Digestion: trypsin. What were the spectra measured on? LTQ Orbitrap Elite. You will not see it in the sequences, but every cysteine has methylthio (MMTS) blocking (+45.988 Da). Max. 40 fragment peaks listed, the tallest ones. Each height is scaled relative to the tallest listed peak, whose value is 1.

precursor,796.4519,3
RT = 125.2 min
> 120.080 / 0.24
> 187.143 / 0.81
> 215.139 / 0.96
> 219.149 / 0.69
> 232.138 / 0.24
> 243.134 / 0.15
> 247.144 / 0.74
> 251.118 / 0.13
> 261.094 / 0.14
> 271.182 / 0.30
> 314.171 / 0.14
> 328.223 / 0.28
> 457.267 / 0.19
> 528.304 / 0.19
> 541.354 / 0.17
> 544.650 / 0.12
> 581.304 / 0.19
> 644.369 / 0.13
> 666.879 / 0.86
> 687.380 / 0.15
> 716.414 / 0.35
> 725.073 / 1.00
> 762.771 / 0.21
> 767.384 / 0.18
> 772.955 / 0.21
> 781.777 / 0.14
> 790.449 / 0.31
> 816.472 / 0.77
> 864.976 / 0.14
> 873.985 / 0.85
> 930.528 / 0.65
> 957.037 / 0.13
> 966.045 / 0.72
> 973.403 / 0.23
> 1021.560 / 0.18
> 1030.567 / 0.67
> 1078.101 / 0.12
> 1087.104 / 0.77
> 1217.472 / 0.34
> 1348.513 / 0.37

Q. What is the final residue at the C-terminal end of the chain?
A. Arginine (R).

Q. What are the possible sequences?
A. TLLEALDSIVPPQRPTDRPLR
How sure: 0.99

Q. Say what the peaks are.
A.
ion	m/z
y19 3+	725.07
b2	215.14
y11 2+	666.88
y15 2+	873.99
a2	187.14
y19 2+	1087.10
y14 2+	816.47
y17 2+	966.05
y18 2+	1030.57
y16 2+	930.53
y12 2+	716.41
prec-H2O 3+	790.45
y4 2+	271.18
b3	328.22
y20 3+	762.77
y13 2+	772.96
b5	528.30
b4	457.27
y18-H2O 2+	1021.56
y4	541.35
int LE	243.13
y18 3+	687.38
y15-H2O 2+	864.98
int LEA	314.17
y17-H2O 2+	957.04
y19-H2O 2+	1078.10